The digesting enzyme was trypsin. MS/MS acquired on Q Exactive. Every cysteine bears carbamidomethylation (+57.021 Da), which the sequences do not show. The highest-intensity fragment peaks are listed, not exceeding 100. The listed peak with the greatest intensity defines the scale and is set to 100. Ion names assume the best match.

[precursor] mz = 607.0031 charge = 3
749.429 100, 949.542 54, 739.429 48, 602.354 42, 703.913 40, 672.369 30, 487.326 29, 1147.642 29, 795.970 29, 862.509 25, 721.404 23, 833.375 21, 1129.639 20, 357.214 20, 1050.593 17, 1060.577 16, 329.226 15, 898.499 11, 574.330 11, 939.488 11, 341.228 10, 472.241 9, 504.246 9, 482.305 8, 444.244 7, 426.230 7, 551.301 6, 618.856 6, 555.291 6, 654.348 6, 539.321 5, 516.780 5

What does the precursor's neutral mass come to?
1817.987 Da, where the mass equals 3 times (m/z − 1.00728).

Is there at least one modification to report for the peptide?
Nope.

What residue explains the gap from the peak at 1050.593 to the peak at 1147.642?
Peak-to-peak difference 97.049; matches proline (P), residue mass 97.053.

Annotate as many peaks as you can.
b4 (357.214); b5-H2O (426.230); b5 (444.244); y4 (487.326); int FDIQ (504.246); b6-H2O (539.321); y10++ (574.330); y5 (602.354); b7-H2O (654.348); b7 (672.369); y6 (749.429); y7 (862.509); b10-H2O (939.488); y8 (949.542); y9 (1050.593); y10-H2O (1129.639); y10 (1147.642)

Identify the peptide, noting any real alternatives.
VTGVSIDPTSLFDIQVK (confidence 0.99)